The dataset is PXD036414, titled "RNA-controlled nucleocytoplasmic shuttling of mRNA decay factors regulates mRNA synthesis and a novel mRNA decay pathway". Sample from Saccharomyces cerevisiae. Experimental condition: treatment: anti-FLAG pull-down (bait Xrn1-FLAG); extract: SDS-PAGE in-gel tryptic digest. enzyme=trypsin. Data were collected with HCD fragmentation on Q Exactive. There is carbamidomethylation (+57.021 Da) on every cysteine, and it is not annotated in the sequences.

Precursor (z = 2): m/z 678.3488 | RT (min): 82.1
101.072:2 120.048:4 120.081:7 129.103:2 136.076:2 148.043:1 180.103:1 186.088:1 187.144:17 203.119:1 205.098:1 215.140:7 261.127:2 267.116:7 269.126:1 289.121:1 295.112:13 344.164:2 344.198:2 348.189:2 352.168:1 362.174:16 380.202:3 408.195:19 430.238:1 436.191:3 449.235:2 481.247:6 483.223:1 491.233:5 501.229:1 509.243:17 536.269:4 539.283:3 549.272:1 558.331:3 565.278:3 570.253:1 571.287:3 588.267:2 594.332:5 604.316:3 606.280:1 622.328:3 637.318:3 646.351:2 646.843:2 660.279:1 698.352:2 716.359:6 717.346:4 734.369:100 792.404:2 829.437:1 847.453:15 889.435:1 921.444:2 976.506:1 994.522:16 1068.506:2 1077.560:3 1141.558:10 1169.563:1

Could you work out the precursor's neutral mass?
The expression (m/z − 1.00728) × 2 evaluates to 1354.683 Da.

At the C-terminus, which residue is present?
Lysine [K].

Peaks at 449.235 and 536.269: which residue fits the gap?
For a gap of 87.034, the match is serine (S), with residue mass 87.032.

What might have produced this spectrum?
TLM(ox)FIPTSTNSK, very strong, 99%

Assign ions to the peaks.
734.369 -> y7, 408.195 -> int. LM(ox)F, 509.243 -> b4, 187.144 -> a2, 994.522 -> y9, 362.174 -> b3, 847.453 -> y8, 295.112 -> int. M(ox)F, 1141.558 -> y10, 120.081 -> F immonium, 215.140 -> b2, 267.116 -> int. M(ox)F-CO, 716.359 -> y7-H2O, 481.247 -> a4, 491.233 -> b4-H2O, 594.332 -> a5, 717.346 -> y7-NH3, 536.269 -> y5, 1077.560 -> y10-CH4SO, 622.328 -> b5, 539.283 -> y10-CH4SO++, 571.287 -> y10++, 604.316 -> b5-H2O, 558.331 -> b5-CH4SO, 637.318 -> y6, 449.235 -> y4, 646.351 -> precursor-CH4SO++, 348.189 -> y3, 261.127 -> int. LM(ox), 129.103 -> y1-H2O, 588.267 -> int. PTSTNS, 344.164 -> b3-H2O, 501.229 -> int. PTSTN, 829.437 -> y8-H2O, 976.506 -> y9-H2O